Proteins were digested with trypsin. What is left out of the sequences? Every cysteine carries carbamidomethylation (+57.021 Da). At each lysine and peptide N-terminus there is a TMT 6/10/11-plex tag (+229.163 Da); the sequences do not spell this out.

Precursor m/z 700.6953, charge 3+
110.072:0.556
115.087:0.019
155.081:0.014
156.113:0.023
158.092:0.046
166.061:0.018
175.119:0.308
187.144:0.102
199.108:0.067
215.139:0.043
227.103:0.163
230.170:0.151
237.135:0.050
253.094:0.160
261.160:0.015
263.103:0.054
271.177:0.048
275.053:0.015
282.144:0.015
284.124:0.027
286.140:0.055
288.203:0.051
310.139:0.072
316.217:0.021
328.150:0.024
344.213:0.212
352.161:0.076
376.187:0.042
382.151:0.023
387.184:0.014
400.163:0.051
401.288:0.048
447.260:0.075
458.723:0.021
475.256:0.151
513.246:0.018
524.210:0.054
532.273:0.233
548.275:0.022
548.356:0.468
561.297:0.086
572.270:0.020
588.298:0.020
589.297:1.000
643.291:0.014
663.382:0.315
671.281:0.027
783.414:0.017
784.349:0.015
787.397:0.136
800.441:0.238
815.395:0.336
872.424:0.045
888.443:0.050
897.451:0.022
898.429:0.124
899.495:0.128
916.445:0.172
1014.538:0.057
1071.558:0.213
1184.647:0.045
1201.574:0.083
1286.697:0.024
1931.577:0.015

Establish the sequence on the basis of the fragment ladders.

The precursor, m/z 700.6953 with charge state 3+, has neutral mass 2099.064 Da.

Starting from water plus a proton (19.018), the y series reads from the C-terminus:
y1 175.119: +156.101 = R
y2 288.203: +113.084 = L/I
y3 401.288: +113.085 = L/I
y4 548.356: +147.068 = F
y5 663.382: +115.026 = D
y6 800.441: +137.059 = H
y8 1014.538: +214.097 = maybe D + V; order not shown
y9 1071.558: +57.020 = G
y10 1184.647: +113.089 = L/I
Gap from the last y ion to MH+: 915.42 = a gap (residues unknown)

From the N-terminus, the b series, with one proton (1.007) as its origin:
b1 344.213: +343.206 = N with the terminal +229.16
b2 475.256: +131.043 = M
b3 532.273: +57.017 = G
b4 589.297: +57.024 = G
b6 815.395: +226.098 = maybe E + P; order not shown
b7 916.445: +101.050 = T
b(n) 1201.574: +285.129 = maybe E + R, or V + W; order not shown

b 1201.574 plus y 1014.538 differs from the neutral mass plus two protons by 115.03 = D
b 1201.574 plus y 800.441 differs from the neutral mass plus two protons by 99.06 = V

So far the sequence reads NMGG[226.098 Da]TLGDVHDFLLR, with masses in place of the unread parts. L stands for leucine or isoleucine, which have the same mass.

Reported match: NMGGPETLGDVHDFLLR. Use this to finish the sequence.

Gap 226.098 -> PE (226.095)
The whole peptide comes to 2099.067 Da, against 2099.064 measured.

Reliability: almost certain
Fragment ions: {"H immonium": 110.072, "GP internal": 155.081, "y1-NH3": 158.092, "y1": 175.119, "TL-CO internal": 187.144, "PE-CO internal": 199.108, "TL internal": 215.139, "PE internal": 227.103, "whole tag": 230.170, "VH internal": 237.135, "HD internal": 253.094, "FL internal": 261.160, "DF internal": 263.103, "y2-NH3": 271.177, "GPE internal": 284.124, "LGD internal": 286.140, "y2": 288.203, "PET-H2O internal": 310.139, "a1": 316.217, "PET internal": 328.150, "b1": 344.213, "DVH internal": 352.161, "DFL internal": 376.187, "HDF internal": 400.163, "y3": 401.288, "a2": 447.260, "b2": 475.256, "HDFL internal": 513.246, "b3": 532.273, "y4": 548.356, "b4-NH3": 572.270, "b4": 589.297, "y5": 663.382, "y6-NH3": 783.414, "a6": 787.397, "y6": 800.441, "b6": 815.395, "a7": 888.443, "b7-H2O": 898.429, "b7": 916.445, "y8": 1014.538, "y9": 1071.558, "y10": 1184.647, "b10": 1201.574}